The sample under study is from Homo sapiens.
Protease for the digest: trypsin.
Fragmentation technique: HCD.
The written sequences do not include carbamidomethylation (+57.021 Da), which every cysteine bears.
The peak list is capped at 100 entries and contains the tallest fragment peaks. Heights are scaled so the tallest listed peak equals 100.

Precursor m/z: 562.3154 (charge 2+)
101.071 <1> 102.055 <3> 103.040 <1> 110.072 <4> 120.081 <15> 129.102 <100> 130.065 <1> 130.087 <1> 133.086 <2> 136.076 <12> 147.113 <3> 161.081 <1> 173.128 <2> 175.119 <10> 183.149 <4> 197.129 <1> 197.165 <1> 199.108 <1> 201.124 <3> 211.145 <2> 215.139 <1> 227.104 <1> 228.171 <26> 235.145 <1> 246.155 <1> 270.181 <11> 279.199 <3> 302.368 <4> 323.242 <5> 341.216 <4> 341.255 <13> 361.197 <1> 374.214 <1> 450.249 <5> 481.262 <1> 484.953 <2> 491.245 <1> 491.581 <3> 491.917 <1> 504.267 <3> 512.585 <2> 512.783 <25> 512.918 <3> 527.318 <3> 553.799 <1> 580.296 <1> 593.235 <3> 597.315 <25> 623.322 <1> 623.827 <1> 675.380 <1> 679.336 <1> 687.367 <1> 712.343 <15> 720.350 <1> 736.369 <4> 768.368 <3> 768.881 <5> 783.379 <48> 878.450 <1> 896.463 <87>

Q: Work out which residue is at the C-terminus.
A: Arginine [R].

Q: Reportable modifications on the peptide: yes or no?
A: No.

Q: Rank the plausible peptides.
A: VKIADFGFAR (prob. 99%)

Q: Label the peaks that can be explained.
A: y1 = 175.12, y2 = 246.16, y4 = 450.25, y5 = 597.32, y6 = 712.34, y7 = 783.38, y8 = 896.46, y9^2 = 512.78, b2 = 228.17, b3 = 341.26, b5 = 527.32, y8-H2O = 878.45, y9-NH3^2 = 504.27, b2-NH3 = 211.15, b3-H2O = 323.24, prec-NH3^2 = 553.80, Imm-F = 120.08

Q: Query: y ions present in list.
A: y1, y2, y4, y5, y6, y7, y8 and y9.

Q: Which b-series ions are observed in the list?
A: b2, b3 and b5.